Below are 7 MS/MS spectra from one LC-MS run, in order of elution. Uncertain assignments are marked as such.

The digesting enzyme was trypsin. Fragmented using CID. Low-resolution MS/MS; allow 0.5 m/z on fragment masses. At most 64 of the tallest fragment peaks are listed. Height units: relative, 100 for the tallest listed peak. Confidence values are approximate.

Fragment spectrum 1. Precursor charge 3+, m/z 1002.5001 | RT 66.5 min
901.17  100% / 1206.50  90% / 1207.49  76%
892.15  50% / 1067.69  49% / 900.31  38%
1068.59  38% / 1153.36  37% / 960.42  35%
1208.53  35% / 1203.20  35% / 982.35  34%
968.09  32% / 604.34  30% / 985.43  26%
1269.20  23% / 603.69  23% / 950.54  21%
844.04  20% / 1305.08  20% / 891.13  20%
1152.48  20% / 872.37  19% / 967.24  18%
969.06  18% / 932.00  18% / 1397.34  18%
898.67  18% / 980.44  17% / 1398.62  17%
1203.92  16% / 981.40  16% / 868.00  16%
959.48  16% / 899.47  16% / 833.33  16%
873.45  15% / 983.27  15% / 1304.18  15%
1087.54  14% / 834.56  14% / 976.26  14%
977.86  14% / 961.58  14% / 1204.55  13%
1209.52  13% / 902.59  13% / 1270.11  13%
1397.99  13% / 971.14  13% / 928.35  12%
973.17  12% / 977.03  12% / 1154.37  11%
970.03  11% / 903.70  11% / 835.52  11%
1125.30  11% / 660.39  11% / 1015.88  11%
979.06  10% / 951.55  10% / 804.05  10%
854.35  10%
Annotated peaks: y(9) = 833.33, b(17)(2+) = 844.04, b(9)-H2O = 854.35, b(9) = 872.37, b(18)(2+) = 900.31, y(28)(3+) = 932.00, b(10) = 959.48, y(19)(2+) = 960.42, y(10) = 980.44, y(21)(2+) = 1067.69, b(11) = 1087.54, y(23)(2+) = 1152.48, y(24)(2+) = 1203.20, y(12) = 1206.50, y(12) 13C = 1207.49, y(26)(2+) = 1304.18, y(28)(2+) = 1397.34
Ranked matches:
* VLGEAMTGISQNAKN(+0.98)GNLPEFGDAIATASK, 0.55
* VLGEAMTGISQN(+0.98)AKNGNLPEFGDAIATASK, 0.20
* VLGEAMTGISQNAKNGN(+0.98)LPEFGDAIATASK, 0.10
Same sequence; the site is what is uncertain.

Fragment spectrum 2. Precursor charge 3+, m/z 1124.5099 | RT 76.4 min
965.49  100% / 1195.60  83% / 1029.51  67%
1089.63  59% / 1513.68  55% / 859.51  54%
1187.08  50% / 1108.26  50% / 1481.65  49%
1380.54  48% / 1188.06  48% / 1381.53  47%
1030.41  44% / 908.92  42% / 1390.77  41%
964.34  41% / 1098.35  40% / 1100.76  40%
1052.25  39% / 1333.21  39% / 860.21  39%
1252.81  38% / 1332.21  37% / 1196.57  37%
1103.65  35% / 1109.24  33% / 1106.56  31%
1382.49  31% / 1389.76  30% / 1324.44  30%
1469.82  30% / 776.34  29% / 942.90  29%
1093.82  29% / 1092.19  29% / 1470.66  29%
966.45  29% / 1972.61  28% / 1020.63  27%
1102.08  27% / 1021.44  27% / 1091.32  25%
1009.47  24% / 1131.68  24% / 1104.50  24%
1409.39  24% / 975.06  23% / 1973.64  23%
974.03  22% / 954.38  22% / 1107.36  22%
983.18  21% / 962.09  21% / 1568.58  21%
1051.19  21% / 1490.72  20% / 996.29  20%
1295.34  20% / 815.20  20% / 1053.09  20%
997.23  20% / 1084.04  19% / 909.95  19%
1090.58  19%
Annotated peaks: y(7) = 776.34, y(18)(2+) = 859.51, y(19)(2+) = 908.92, y(9) = 964.34, y(20)(2+) = 965.49, b(17)(2+) = 996.29, y(21)-H2O(2+) = 1020.63, y(21)(2+) = 1029.51, y(10) = 1051.19, y(30)(3+) = 1052.25, b(9)-H2O or y(11)-NH3 = 1091.32, b(9)-NH3 = 1092.19, y(11) = 1108.26, y(23)(2+) = 1131.68, y(24)(2+) = 1195.60, b(11)-H2O = 1295.34, y(26)(2+) = 1332.21, y(15) = 1380.54, y(15) 13C = 1381.53, y(27)(2+) = 1389.76, y(28)(2+) = 1469.82, y(29)(2+) = 1513.68, y(30)-H2O(2+) = 1568.58
Ranked matches:
* ESESC(+57.02)DC(+57.02)LQGFQIVHSLGGGTGSGMGTLLMNK selected as M+1, 0.90
Intensity explained: 43%; Order not shown by the fragments: E1-S2, C7-L8, G10-F11, H15-L17, G18-T21, G24-M25, G26-K32

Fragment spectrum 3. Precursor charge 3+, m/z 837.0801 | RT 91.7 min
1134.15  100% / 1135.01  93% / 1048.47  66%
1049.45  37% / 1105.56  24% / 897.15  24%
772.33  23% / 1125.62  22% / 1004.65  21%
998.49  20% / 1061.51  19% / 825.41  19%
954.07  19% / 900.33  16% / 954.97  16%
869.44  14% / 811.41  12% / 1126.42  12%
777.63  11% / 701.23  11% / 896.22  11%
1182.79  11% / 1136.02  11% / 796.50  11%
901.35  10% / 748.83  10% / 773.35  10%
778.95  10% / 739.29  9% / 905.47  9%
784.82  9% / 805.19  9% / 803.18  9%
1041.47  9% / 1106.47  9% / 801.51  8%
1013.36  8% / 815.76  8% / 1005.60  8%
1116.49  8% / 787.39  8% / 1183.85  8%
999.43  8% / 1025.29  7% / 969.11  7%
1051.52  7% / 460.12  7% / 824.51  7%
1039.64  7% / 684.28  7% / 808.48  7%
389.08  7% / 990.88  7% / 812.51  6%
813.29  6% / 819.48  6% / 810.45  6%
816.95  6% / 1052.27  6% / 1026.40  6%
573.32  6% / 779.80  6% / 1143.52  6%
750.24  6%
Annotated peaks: y(3) = 389.08, y(4) = 460.12, y(5) = 573.32, y(6)-NH3 = 684.28, y(6) = 701.23, y(13)(2+) = 739.29, b(14)(2+) = 748.83, y(7) = 772.33, y(7) 13C = 773.35, y(14)(2+) or b(15)-H2O(2+) = 796.50, b(15)(2+) = 805.19, b(16)(2+) = 869.44, y(8) = 900.33, y(8) 13C = 901.35, y(17)(2+) = 954.07, y(18)(2+) = 1004.65, y(9) = 1013.36, b(19)(2+) = 1025.29, y(19)(2+) = 1048.47, y(20)(2+) = 1105.56, b(21)-H2O(2+) = 1116.49, y(21)(2+) = 1134.15
Ranked matches:
* LEGDSTDLSDQIAELQAQIAELK + a sodium ion in place of a proton (+21.982 Da) (site open), 0.90

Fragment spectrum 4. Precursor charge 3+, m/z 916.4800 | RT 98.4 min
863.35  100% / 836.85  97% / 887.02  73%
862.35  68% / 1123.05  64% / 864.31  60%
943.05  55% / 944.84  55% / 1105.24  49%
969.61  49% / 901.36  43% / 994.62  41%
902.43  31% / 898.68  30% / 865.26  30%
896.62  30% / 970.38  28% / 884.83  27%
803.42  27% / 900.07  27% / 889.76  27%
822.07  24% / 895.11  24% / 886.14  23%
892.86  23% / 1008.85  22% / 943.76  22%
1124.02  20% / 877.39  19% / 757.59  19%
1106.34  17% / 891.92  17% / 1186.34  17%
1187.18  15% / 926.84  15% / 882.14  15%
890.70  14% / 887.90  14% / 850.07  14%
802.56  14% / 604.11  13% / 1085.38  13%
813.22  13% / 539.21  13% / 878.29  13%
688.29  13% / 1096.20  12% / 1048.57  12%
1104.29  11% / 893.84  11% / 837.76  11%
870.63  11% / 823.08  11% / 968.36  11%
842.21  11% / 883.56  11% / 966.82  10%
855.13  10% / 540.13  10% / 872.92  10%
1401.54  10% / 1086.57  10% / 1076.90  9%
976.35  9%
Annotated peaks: y(4) = 539.21, b(6) = 688.29, b(7) = 803.42, y(7) = 862.35, b(15)(2+) = 887.02, b(16)(2+) = 943.76, b(18)(2+) = 1048.57, b(19)-H2O(2+) = 1096.20, b(19)(2+) = 1105.24, b(12) = 1401.54
Ranked matches:
* AQIVFEDLN(+0.98)QELLEELPILYNSR, 0.25
* AQIVFEDLNQ(+0.98)ELLEELPILYNSR, 0.25
* AQIVFEDLNQELLEELPILYNSR selected as M+1, 0.10
* AQIVFEDLNQELLEELPILYN(+0.98)SR, 0.05

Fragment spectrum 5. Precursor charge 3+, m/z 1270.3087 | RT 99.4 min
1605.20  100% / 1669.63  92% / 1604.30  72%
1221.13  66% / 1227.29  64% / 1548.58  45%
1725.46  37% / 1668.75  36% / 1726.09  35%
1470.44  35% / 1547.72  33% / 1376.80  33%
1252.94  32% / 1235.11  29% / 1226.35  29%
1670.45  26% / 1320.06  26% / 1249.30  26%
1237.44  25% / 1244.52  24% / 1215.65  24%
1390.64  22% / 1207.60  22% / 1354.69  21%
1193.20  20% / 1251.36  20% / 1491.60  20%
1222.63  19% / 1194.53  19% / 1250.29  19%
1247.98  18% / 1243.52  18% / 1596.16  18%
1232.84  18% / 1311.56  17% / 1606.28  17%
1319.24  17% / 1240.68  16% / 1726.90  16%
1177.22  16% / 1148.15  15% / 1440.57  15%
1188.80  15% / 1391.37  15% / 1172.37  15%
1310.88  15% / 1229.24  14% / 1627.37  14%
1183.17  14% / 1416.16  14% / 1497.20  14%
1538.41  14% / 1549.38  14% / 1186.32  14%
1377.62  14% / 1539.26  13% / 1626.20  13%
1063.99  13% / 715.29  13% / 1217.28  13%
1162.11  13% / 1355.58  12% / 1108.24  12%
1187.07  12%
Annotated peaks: y(6) = 715.29, b(20)(2+) = 1148.15, b(31)(3+) or b(11) = 1188.80, y(22)(2+) = 1311.56, b(23)(2+) = 1319.24, y(23)(2+) = 1354.69, b(24)(2+) = 1376.80, y(24)(2+) = 1390.64, b(25)(2+) = 1440.57, b(26)(2+) = 1491.60, y(26)(2+) = 1497.20, b(27)(2+) = 1547.72, b(28)(2+) = 1604.30, y(28)(2+) = 1626.20, b(29)(2+) = 1668.75, b(30)(2+) = 1725.46
Ranked matches:
* TIDDLEETLASAKEENVEIH(+57.02)QTLDQTLLELNNL, 0.15
* TIDDLEETLASAKEE(+57.02)NVEIHQTLDQTLLELNNL, 0.05
* TIDDLEETLASAKE(+57.02)ENVEIHQTLDQTLLELNNL, 0.05
* TIDDLEETLASAKEENVE(+57.02)IHQTLDQTLLELNNL, 0.05
Same sequence; the site is what is uncertain.

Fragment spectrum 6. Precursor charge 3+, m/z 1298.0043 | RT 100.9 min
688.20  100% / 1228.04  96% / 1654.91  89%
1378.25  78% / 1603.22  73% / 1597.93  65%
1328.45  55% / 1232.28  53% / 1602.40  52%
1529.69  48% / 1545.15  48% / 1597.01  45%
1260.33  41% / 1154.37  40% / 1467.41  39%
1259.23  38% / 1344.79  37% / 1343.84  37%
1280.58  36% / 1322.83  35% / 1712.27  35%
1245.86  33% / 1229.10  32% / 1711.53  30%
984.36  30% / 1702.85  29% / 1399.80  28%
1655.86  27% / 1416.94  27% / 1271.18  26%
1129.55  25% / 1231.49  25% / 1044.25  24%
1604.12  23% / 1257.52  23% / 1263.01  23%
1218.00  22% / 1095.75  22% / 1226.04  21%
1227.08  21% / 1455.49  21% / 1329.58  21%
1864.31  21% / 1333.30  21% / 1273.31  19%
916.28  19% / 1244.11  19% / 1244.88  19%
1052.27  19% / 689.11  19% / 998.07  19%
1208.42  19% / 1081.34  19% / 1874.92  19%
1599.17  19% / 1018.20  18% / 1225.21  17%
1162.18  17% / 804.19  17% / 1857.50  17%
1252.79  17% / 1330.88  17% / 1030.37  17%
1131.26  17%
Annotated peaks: y(6) = 688.20, y(6) 13C = 689.11, y(8) = 916.28, y(9) = 1030.37, y(19)(2+) = 1081.34, b(23)(2+) = 1218.00, y(11) = 1231.49, y(24)(2+) = 1328.45, b(25)(2+) = 1330.88, y(12) = 1344.79, b(15) = 1529.69, b(29)(2+) = 1545.15, y(29)(2+) = 1597.01, b(30)(2+) = 1602.40
Ranked matches:
* SLGNVIDPLDVIHGVSLQGLYDQLLNSNLDPSEVEK selected as M+1, 0.30
* SLGNVIDPLDVIHGVSLQGLYDQ(+0.98)LLNSNLDPSEVEK, 0.25
* SLGNVIDPLDVIHGVSLQ(+0.98)GLYDQLLNSNLDPSEVEK, 0.20

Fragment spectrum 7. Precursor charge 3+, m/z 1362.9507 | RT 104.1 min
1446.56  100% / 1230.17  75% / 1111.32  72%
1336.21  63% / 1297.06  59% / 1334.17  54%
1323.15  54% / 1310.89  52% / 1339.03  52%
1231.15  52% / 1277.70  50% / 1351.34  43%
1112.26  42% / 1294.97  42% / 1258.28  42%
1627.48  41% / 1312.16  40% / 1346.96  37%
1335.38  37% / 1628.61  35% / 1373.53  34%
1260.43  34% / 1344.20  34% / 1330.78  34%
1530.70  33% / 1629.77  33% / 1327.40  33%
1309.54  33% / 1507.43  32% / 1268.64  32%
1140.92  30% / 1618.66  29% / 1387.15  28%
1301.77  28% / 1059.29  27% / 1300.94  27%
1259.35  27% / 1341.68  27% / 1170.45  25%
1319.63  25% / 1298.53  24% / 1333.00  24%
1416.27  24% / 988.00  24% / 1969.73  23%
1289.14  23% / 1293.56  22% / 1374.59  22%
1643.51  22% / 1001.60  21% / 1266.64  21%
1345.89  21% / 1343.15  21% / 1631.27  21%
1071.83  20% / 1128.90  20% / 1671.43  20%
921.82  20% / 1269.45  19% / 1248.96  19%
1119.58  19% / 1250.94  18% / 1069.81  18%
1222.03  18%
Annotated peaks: y(18)(2+) = 1001.60, y(19)(2+) = 1059.29, y(9) = 1111.32, y(9) 13C = 1112.26, y(22)(2+) = 1230.17, b(24)(2+) = 1250.94, y(10) = 1258.28, y(10) 13C = 1259.35, b(25)(2+) = 1300.94, y(11) = 1373.53, y(11) 13C = 1374.59, y(27)(2+) = 1530.70, b(15) = 1627.48, b(15) 13C = 1628.61, b(18) = 1969.73
Ranked matches:
* SLGQNPTEAELQDMINEVDADGN(+0.98)GTIDFPEFLTM(+15.99)MAR, 0.40
* SLGQNPTEAELQDMINEVDADGNGTIDFPEFLTM(+15.99)MAR selected as M+1, 0.15
* SLGQNPTEAELQ(+0.98)DMINEVDADGNGTIDFPEFLTM(+15.99)MAR, 0.10
* SLGQNPTEAELQDMIN(+0.98)EVDADGNGTIDFPEFLTMM(+15.99)AR, 0.05